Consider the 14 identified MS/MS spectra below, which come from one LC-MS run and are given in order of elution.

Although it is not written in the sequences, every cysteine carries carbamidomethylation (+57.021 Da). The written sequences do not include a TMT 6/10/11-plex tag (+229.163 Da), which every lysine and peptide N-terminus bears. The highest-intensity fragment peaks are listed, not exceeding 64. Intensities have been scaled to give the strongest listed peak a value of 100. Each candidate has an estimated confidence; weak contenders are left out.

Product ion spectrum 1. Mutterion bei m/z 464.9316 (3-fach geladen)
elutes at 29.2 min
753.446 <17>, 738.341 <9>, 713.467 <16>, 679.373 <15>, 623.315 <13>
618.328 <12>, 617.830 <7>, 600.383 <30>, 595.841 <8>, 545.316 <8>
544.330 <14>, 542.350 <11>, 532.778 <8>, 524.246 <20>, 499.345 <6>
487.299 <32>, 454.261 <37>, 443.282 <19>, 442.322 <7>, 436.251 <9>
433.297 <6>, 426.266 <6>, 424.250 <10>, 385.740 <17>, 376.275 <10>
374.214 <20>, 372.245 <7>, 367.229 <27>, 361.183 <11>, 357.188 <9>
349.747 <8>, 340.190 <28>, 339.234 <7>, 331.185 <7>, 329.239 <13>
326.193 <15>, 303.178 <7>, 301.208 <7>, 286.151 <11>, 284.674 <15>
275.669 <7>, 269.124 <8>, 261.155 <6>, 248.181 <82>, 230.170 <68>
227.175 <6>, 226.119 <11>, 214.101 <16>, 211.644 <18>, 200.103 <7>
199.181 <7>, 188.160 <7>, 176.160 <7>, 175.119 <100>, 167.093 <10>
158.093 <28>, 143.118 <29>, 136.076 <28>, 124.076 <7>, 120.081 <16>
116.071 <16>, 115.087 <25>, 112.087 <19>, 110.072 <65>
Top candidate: VLGRDVYGER (confidence 99%)
Explained peaks: y1 = 175.119 | intact tag = 230.170 | immonium Y = 136.076 | y1-NH3 = 158.093 | y4 = 524.246 | immonium R-NH3 = 112.087 | b5 2+ = 385.740 | b5-NH3 = 753.446 | y5 = 623.315 | b1 = 329.239 | y3 = 361.183 | y2-H2O = 286.151 | y6 = 738.341 | b8 2+ = 545.316 | y9 2+ = 532.778 | b2 = 442.322 | b6-H2O 2+ = 426.266 | b3 = 499.345
Likely also present: HSPQLLLAQR [z=3] - y2 = 303.178 | y3 = 374.214 | b2 = 454.261 | y4 = 487.299 | y5 = 600.383 | b4 = 679.373 | y6 = 713.467

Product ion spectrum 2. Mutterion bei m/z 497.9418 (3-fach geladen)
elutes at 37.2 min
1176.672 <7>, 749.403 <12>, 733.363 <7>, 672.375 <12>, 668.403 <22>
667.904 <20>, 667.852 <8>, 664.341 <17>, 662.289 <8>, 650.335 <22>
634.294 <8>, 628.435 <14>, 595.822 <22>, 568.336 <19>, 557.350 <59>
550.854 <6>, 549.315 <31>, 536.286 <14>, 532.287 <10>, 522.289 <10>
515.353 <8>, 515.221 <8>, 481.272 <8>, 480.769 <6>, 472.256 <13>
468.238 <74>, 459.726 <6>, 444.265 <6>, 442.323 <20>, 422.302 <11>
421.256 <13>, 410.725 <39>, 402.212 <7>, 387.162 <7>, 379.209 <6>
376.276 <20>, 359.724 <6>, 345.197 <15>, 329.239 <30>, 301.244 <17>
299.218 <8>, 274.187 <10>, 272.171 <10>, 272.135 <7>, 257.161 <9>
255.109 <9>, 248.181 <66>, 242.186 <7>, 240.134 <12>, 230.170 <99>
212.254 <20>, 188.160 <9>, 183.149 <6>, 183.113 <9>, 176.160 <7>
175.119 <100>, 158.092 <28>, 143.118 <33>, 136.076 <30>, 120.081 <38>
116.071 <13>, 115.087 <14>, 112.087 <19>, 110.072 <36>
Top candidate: VLDDRDQFVR (confidence 99%)
Explained peaks: y1 = 175.119 | intact tag = 230.170 | y7 2+ = 468.238 | b3 = 557.350 | y6 2+ = 410.725 | immonium F = 120.081 | y4 = 549.315 | b1 = 329.239 | y1-NH3 = 158.092 | b2 = 442.323 | immonium R-NH3 = 112.087 | y5 = 664.341 | a1 = 301.244 | b7 2+ = 536.286 | b6 2+ = 472.256 | y3 = 421.256 | b4 = 672.375 | y2 = 274.187 | y4-NH3 = 532.287 | y2-NH3 = 257.161 | internal DRDQ = 515.221 | internal DR = 272.135 | y6-NH3 2+ = 402.212 | internal DDR = 387.162 | y7-NH3 2+ = 459.726

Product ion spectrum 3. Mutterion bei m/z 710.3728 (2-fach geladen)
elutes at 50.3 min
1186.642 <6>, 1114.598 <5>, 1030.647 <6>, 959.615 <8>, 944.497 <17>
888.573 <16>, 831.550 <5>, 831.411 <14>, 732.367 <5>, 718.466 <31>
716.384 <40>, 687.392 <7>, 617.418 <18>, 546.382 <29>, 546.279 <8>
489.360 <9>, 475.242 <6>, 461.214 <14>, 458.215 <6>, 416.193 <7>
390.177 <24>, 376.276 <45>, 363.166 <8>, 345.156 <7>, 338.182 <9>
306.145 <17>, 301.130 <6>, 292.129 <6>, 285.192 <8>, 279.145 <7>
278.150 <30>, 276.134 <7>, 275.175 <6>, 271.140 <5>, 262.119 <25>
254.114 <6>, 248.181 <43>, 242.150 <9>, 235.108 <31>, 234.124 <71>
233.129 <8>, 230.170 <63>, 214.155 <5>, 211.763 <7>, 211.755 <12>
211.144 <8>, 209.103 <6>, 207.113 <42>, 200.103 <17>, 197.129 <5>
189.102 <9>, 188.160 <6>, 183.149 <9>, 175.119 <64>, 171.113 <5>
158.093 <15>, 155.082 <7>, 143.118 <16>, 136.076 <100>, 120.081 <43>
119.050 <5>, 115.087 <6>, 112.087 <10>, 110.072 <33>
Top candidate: GSDLGGDMVIAR (confidence 85%); alternatively something unlisted (confidence 15%)
Explained peaks: y1 = 175.119 | intact tag = 230.170 | b6 = 716.384 | y1-NH3 = 158.093 | b7 = 831.411 | immonium R-NH3 = 112.087

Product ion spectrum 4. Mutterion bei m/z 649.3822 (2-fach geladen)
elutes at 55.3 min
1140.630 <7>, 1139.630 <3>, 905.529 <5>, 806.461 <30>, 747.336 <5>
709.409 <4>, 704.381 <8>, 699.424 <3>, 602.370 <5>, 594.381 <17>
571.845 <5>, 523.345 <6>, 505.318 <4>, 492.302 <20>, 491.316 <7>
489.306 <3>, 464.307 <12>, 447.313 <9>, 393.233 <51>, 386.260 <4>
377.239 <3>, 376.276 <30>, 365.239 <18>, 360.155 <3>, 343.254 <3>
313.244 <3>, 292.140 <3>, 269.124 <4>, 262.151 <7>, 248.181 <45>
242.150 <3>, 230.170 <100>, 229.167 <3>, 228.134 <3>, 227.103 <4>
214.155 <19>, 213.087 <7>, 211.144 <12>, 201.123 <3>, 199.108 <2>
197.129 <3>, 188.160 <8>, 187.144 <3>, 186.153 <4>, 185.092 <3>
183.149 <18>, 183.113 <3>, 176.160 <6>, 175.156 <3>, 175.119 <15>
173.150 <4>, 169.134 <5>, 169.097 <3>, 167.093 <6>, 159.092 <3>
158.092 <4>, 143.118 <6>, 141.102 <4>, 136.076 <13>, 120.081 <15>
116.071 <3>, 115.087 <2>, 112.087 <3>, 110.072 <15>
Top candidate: YVPDFAK (confidence 99%)
Explained peaks: intact tag = 230.170 | b1 = 393.233 | y1 = 376.276 | y5 = 806.461 | b2 = 492.302 | a1 = 365.239 | y3 = 594.381 | immonium F = 120.081 | immonium Y = 136.076 | a2 = 464.307 | y2 = 447.313 | b4 = 704.381 | y6 = 905.529 | y4 = 709.409 | internal PDF = 360.155

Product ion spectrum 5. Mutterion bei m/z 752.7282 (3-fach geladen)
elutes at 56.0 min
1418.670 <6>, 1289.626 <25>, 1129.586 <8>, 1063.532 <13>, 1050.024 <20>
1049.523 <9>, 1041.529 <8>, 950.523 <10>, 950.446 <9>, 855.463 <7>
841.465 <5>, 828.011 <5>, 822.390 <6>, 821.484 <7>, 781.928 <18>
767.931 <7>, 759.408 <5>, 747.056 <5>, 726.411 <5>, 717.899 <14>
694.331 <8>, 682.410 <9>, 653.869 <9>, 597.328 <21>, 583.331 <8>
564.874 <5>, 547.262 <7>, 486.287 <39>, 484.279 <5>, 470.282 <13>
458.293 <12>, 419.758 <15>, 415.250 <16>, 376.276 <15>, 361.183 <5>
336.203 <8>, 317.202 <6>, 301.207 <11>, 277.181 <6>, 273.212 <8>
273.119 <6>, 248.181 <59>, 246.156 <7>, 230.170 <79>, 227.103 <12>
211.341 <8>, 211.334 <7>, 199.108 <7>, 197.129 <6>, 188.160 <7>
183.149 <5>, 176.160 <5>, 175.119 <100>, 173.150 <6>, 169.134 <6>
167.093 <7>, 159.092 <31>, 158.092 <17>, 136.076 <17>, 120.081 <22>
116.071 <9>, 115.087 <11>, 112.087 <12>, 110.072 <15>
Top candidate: ANAPVREPEIQQFWADR (confidence 99%)
Explained peaks: y1 = 175.119 | intact tag = 230.170 | b3 = 486.287 | immonium W = 159.092 | y10 = 1289.626 | immonium F = 120.081 | b9 2+ = 597.328 | b12 2+ = 781.928 | y1-NH3 = 158.092 | b2 = 415.250 | b6 2+ = 419.758 | b11 2+ = 717.899 | y8 = 1063.532 | internal EP = 227.103 | a3 = 458.293 | immonium R-NH3 = 112.087 | b1 = 301.207 | b7-NH3 = 950.523 | b10 2+ = 653.869 | b5 = 682.410 | y7 = 950.446 | y5 = 694.331 | a1 = 273.212 | b16 2+ = 1041.529 | b6-NH3 = 821.484 | internal EP-CO = 199.108 | b13 2+ = 855.463 | y4 = 547.262 | internal PV-CO = 169.134 | y6 = 822.390 | y2-NH3 = 273.119 | internal PV = 197.129 | y11 = 1418.670 | b7 2+ = 484.279 | y3 = 361.183 | prec-NH3 3+ = 747.056

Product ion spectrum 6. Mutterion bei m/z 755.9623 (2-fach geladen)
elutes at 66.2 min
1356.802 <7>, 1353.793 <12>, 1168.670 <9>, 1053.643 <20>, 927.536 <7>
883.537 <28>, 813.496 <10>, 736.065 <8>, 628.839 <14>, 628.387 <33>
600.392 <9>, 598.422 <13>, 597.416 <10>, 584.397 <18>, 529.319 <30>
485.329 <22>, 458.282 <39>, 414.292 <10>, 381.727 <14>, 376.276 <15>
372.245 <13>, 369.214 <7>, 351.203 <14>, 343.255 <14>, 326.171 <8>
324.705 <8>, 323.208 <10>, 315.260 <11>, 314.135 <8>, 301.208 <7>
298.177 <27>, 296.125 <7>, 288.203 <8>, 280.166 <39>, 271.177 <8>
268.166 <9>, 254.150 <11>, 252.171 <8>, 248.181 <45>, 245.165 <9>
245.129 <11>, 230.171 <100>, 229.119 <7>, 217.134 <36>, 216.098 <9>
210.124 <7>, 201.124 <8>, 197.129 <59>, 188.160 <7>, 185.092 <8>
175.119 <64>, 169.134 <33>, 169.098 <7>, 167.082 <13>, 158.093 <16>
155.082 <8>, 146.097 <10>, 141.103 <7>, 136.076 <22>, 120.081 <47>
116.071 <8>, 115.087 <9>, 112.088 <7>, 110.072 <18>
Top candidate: LDAVPVATVQLR (confidence 99%)
Explained peaks: intact tag = 230.171 | y1 = 175.119 | b2 = 458.282 | b4 = 628.387 | b3 = 529.319 | y8 = 883.537 | y10 = 1053.643 | y1-NH3 = 158.093 | b1 = 343.255 | a1 = 315.260 | internal AVP = 268.166 | y11 = 1168.670 | a4 = 600.392 | y2-NH3 = 271.177 | y2 = 288.203 | immonium R-NH3 = 112.088 | internal PVAT = 369.214

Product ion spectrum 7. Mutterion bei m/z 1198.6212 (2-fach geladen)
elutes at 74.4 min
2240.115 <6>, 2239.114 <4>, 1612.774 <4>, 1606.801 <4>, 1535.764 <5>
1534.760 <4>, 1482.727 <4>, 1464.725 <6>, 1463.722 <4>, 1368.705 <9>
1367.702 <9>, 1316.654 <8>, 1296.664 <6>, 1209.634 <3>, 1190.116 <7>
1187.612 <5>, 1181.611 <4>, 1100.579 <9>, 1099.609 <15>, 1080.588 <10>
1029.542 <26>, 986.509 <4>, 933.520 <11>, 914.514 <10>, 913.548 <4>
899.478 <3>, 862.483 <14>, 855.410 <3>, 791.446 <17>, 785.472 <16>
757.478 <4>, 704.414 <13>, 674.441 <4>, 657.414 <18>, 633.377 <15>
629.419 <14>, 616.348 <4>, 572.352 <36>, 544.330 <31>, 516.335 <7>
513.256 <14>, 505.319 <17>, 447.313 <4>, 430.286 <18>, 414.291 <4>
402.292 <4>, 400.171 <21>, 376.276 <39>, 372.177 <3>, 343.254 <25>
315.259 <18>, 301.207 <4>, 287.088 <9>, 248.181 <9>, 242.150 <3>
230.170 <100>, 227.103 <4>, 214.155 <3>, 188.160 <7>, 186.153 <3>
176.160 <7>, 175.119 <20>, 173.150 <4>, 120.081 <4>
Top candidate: LSNLQEDASEFAASAQEK (confidence 99%)
Explained peaks: intact tag = 230.170 | y1 = 376.276 | b3 = 544.330 | b7 = 1029.542 | b1 = 343.254 | a1 = 315.259 | b4 = 657.414 | b2 = 430.286 | y2 = 505.319 | y5 = 791.446 | b5 = 785.472 | y3 = 633.377 | a4 = 629.419 | y6 = 862.483 | y4 = 704.414 | y7 = 933.520 | y8 = 1080.588 | b6 = 914.514 | y11 13C = 1368.705 | y11 = 1367.702 | b8 = 1100.579 | b10 = 1316.654 | prec-NH3 2+ = 1190.116 | a3 = 516.335 | y12-H2O = 1464.725 | y10 = 1296.664 | b12 13C = 1535.764 | b9 = 1187.612 | b11 = 1463.722 | immonium F = 120.081 | a5 = 757.478 | y12 = 1482.727 | y3-NH3 = 616.348 | b12 = 1534.760 | a2 = 402.292 | internal LQ-CO = 214.155 | y9 = 1209.634 | internal LQ = 242.150

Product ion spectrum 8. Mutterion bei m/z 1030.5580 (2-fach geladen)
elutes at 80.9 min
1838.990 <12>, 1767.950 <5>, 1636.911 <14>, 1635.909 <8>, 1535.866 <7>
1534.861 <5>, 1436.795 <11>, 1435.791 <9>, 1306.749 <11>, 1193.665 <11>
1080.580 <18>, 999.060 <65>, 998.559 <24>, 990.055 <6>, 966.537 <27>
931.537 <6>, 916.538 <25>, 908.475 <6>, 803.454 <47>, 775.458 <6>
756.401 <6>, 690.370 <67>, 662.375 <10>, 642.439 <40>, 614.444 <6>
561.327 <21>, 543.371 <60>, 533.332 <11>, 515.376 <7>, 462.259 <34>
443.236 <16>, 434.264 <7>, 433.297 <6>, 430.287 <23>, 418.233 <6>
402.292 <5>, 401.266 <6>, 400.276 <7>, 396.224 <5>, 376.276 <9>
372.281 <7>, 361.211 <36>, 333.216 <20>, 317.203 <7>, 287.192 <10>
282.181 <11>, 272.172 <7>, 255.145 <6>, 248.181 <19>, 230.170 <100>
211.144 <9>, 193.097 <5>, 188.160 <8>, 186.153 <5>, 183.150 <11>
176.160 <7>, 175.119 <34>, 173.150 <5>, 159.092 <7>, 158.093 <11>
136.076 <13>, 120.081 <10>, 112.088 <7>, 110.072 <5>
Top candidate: MTVELINPIAIEQGM(+15.99)R (confidence 90%)
Explained peaks: intact tag = 230.170 | b4 = 690.370 | b5 = 803.454 | b1 = 361.211 | b2 = 462.259 | y1 = 175.119 | y9-CH4SO = 966.537 | b6 = 916.538 | prec-CH4SO 2+ = 998.559 | b3 = 561.327 | a1 = 333.216 | y10-CH4SO = 1080.580 | y4-CH4SO = 443.236 | y15-CH4SO 13C = 1636.911 | y12-CH4SO = 1306.749 | y11-CH4SO = 1193.665 | internal PIA = 282.181 | a3 = 533.332 | y13-CH4SO 13C = 1436.795 | y1-NH3 = 158.093 | a4 = 662.375 | y13-CH4SO = 1435.791 | y15-CH4SO = 1635.909 | immonium R-NH3 = 112.088 | a2 = 434.264 | b12-H2O = 1535.866 | y7-CH4SO = 756.401 | a5 = 775.458 | y14-CH4SO = 1534.861 | internal NPIA = 396.224

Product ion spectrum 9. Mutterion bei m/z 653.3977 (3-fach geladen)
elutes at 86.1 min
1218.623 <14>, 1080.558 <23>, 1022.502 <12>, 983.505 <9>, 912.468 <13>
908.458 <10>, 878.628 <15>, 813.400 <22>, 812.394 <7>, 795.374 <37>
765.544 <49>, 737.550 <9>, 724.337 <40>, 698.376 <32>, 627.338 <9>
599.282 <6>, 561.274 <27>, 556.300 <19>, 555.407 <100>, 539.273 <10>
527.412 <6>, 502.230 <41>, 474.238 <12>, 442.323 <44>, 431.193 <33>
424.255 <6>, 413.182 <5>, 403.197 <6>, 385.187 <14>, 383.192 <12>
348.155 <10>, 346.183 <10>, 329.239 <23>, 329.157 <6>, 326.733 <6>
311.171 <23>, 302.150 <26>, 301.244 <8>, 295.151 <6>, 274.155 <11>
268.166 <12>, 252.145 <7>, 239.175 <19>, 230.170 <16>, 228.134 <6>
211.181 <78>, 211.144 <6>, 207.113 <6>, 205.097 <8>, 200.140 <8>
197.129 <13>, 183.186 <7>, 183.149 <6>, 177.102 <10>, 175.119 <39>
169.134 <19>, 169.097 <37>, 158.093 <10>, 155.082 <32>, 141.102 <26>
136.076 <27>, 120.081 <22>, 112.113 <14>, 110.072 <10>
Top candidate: VLLPLLPAVDAAPFHR (confidence 99%)
Explained peaks: b3 = 555.407 | b5 = 765.544 | b2 = 442.323 | y1 = 175.119 | internal PA = 169.097 | y6 = 698.376 | internal PA-CO = 141.102 | b1 = 329.239 | y10 = 1080.558 | y7 = 813.400 | immonium F = 120.081 | y4 = 556.300 | intact tag = 230.170 | b6 = 878.628 | y8 = 912.468 | internal PAVD = 383.192 | internal PAV = 268.166 | y4-NH3 = 539.273 | y1-NH3 = 158.093 | immonium H = 110.072 | y5 = 627.338 | y9 = 983.505 | a5 = 737.550 | a1 = 301.244 | y2-NH3 = 295.151 | internal LP = 211.144 | a3 = 527.412 | internal LP-CO = 183.149

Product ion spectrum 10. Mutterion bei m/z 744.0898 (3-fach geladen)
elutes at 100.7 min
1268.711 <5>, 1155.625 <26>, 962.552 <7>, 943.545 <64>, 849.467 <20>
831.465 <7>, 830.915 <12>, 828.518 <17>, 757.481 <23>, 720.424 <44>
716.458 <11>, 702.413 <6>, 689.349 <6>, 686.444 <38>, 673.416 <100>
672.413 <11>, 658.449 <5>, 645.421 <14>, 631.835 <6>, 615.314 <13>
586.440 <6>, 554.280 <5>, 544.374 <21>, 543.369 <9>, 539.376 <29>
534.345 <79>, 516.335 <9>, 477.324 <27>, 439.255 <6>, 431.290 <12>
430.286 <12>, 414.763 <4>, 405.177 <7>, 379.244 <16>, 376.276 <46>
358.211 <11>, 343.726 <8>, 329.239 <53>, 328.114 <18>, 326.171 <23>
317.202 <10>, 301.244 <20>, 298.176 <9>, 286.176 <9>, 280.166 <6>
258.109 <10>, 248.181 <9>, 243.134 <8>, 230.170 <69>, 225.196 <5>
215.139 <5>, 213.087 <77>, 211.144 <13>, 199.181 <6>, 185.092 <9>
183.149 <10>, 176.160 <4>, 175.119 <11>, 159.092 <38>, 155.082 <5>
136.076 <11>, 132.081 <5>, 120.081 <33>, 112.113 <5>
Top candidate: VPLFAADPDLLEWGTK (confidence 99%)
Explained peaks: y3 = 534.345 | internal DP = 213.087 | intact tag = 230.170 | b7 = 943.545 | b1 = 329.239 | y1 = 376.276 | y4 = 720.424 | b4 = 686.444 | immonium W = 159.092 | immonium F = 120.081 | b3 = 539.376 | y2 = 477.324 | b9 = 1155.625 | b5 = 757.481 | internal PDL = 326.171 | a1 = 301.244 | y5 = 849.467 | internal DPD = 328.114 | b6 = 828.518 | internal PLFAAD = 615.314 | internal PL = 211.144 | internal PLF = 358.211 | internal PL-CO = 183.149 | internal AAD = 258.109 | y3-H2O = 516.335 | internal DP-CO = 185.092 | internal LE = 243.134 | internal FAAD = 405.177 | y6 = 962.552 | internal PDLL = 439.255 | y4-H2O = 702.413 | a4 = 658.449 | internal LE-CO = 215.139 | b10 = 1268.711

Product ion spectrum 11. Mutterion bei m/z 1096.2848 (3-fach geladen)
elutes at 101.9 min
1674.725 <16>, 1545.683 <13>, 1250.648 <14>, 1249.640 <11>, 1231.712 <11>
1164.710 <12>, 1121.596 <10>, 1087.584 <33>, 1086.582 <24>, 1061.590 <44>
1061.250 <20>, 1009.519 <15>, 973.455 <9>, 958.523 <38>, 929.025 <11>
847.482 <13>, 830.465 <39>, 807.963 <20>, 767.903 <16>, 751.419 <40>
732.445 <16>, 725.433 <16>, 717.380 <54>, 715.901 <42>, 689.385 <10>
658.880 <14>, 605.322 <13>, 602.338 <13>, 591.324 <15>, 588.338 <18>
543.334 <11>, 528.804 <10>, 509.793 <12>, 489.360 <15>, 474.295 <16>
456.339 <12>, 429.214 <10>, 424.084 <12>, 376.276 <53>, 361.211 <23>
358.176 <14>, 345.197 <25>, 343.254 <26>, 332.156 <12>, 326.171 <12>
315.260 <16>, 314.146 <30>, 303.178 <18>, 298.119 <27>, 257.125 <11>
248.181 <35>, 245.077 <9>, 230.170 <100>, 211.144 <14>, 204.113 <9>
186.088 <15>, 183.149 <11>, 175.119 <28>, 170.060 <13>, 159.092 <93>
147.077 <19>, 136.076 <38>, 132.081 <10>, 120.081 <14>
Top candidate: ERVNSLQFLNALLEAQGITLDNELK (confidence 99%)
Explained peaks: intact tag = 230.170 | y1 = 376.276 | b10 2+ = 715.901 | b11 2+ = 751.419 | b12 2+ = 807.963 | y4 = 732.445 | y2 = 489.360 | b9 2+ = 658.880 | immonium F = 120.081 | b8 2+ = 602.338 | y9 = 1231.712 | internal AQG = 257.125 | b14 2+ = 929.025 | b7 2+ = 528.804

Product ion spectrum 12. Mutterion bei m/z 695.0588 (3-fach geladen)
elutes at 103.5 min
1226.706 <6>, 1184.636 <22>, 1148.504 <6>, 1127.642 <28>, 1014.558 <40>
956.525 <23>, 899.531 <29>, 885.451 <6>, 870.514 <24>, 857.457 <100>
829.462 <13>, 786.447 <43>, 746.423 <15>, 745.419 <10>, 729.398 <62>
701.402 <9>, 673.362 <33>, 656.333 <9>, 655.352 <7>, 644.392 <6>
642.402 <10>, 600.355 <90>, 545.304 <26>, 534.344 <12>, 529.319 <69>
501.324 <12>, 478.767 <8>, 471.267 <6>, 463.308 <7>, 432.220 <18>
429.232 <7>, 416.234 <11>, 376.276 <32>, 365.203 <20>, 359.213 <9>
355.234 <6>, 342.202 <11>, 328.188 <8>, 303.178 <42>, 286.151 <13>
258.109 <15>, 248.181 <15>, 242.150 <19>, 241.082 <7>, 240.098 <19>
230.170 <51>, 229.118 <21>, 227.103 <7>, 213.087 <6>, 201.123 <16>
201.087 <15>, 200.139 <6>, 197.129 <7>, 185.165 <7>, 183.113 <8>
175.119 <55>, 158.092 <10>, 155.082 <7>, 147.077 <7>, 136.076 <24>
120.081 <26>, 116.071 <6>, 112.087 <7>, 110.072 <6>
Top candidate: EGLAEQVLDILQLEQR (confidence 99%)
Explained peaks: b6 = 857.457 | b4 = 600.355 | b3 = 529.319 | b5 = 729.398 | y1 = 175.119 | intact tag = 230.170 | y6 = 786.447 | y2 = 303.178 | y8 = 1014.558 | y5 = 673.362 | y7 = 899.531 | y9 = 1127.642 | y4 = 545.304 | b7 = 956.525 | b9 = 1184.636 | internal LD = 229.118 | internal EQ-H2O = 240.098 | internal LQ = 242.150 | y3 = 432.220 | internal LD-CO = 201.123 | internal AE = 201.087 | internal EQ = 258.109 | a6 = 829.462 | y2-NH3 = 286.151 | a3 = 501.324 | b2 = 416.234 | internal LDI = 342.202 | y1-NH3 = 158.092 | a5 = 701.402 | b1 = 359.213 | y5-NH3 = 656.333 | internal VLD = 328.188 | immonium R-NH3 = 112.087 | y5-H2O = 655.352 | internal ILQ = 355.234 | y10 = 1226.706

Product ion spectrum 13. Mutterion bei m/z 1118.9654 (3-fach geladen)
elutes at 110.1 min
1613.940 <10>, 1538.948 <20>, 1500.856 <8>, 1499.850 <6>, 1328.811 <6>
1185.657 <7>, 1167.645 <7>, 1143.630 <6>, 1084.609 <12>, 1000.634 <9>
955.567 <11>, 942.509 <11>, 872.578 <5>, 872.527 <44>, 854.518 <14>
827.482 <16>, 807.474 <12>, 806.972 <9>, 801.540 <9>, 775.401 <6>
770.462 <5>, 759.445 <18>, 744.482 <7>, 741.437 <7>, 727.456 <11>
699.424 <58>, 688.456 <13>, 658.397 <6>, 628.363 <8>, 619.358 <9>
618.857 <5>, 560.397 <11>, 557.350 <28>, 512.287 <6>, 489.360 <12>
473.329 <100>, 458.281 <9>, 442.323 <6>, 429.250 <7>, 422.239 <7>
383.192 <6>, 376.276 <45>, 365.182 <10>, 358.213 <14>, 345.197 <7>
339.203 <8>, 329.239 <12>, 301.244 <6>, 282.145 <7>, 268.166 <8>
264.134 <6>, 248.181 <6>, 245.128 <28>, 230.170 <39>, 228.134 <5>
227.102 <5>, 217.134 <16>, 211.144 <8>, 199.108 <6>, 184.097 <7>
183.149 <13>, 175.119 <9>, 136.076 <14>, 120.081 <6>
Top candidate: IDLSTLPTTTINLPFIATATVDGAPEPK (confidence 90%)
Explained peaks: y2 = 473.329 | y4 = 699.424 | y1 = 376.276 | b6 = 872.527 | intact tag = 230.170 | internal PF = 245.128 | b5 = 759.445 | y6 = 827.482 | internal PF-CO = 217.134 | internal LPF = 358.213 | b6-H2O = 854.518 | internal LP-CO = 183.149 | y7 = 942.509 | b2 = 458.281 | internal LP = 211.144 | b12 13C = 1500.856 | b5-H2O = 741.437 | internal PFIA = 429.250 | internal PT = 199.108 | b4 = 658.397 | y8-H2O 2+ = 512.287 | b12 = 1499.850 | immonium F = 120.081 | y5 = 770.462 | internal IN = 228.134 | internal PE = 227.102

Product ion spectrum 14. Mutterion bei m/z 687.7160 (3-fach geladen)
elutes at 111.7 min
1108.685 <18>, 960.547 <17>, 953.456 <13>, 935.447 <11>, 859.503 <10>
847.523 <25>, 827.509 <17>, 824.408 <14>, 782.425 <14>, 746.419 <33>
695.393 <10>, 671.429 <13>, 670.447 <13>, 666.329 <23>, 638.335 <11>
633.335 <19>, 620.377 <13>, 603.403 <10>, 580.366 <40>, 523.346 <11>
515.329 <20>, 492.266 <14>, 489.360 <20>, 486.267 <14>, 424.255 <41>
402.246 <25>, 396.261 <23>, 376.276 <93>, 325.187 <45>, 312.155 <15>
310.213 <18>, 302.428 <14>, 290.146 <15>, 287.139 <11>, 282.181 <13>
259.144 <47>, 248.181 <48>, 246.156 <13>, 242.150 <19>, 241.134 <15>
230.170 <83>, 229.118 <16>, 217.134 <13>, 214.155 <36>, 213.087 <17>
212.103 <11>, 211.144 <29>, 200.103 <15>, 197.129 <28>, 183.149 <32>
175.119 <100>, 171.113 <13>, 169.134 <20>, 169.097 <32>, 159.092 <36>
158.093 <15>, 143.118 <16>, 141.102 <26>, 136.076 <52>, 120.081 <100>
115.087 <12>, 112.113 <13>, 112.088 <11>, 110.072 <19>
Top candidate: FDSSWTPALAQLLGLGR (confidence 90%)
Explained peaks: y1 = 175.119 | immonium F = 120.081 | intact tag = 230.170 | immonium W = 159.092 | y4 = 402.246 | b4 = 666.329 | y5 = 515.329 | y11 = 1108.685 | y8 = 827.509 | y1-NH3 = 158.093 | b2 = 492.266 | internal PAL = 282.181 | b6 = 953.456 | a4 = 638.335 | immonium R-NH3 = 112.088 | b6-H2O = 935.447

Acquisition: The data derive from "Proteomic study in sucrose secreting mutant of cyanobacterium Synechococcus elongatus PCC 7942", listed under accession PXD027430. organism=Synechococcus elongatus PCC 7942 = FACHB-805. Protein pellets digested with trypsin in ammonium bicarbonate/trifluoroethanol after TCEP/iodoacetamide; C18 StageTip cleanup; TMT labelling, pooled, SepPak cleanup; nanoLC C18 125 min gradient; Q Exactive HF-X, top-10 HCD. Experimental condition: strain: PCC 7942. Digested with trypsin.